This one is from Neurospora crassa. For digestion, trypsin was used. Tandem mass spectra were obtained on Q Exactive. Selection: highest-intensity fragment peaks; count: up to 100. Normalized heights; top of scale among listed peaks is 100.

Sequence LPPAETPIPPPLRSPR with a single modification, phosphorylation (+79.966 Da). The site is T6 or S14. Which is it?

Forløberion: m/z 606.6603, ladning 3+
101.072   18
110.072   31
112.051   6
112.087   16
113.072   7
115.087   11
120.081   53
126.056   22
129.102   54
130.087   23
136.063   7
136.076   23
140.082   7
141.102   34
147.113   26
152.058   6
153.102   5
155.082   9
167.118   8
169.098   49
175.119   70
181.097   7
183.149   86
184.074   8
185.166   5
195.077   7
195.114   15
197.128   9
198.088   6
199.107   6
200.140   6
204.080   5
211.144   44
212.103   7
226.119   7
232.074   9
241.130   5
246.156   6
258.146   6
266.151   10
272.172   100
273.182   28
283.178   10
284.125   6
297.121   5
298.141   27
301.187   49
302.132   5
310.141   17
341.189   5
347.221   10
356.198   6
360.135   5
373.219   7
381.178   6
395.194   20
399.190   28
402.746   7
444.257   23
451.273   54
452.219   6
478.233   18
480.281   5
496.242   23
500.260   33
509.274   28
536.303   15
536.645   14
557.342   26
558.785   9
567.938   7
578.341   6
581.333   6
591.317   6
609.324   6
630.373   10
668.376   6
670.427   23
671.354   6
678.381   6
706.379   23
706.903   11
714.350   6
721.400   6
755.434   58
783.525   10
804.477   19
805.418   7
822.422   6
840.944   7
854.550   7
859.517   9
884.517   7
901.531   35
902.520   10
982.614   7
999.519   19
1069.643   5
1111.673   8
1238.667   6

The modification is assigned to S14: LPPAETPIPPPLRS[Phospho]PR. The ion evidence from y4++ at 298.141, y8++ at 500.260 and b7 at 706.379 matches a modified S14 and not a modification on T6.

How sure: 99%
Fragment assignments: 175.119 [y1]; 272.172 [y2]; 298.141 [y4++]; 805.418 [y6]; 999.519 [y8]; 500.260 [y8++]; 211.144 [b2]; 609.324 [b6]; 706.379 [b7]; 822.422 [b15++]; 341.189 [y3-H3PO4]; 804.477 [y7-H3PO4]; 402.746 [y7-H3PO4++]; 901.531 [y8-H3PO4]; 451.273 [y8-H3PO4++]; 1111.673 [y10-H3PO4]; 706.903 [y13-H3PO4++]; 755.434 [y14-H3PO4++]; 591.317 [b6-H2O]; 183.149 [a2]; 581.333 [a6]; 678.381 [a7]; 266.151 [internal-PPA]; 395.194 [internal-PPAE]; 399.190 [internal-PAET]; 496.242 [internal-PPAET]; 112.087 [imm R-NH3]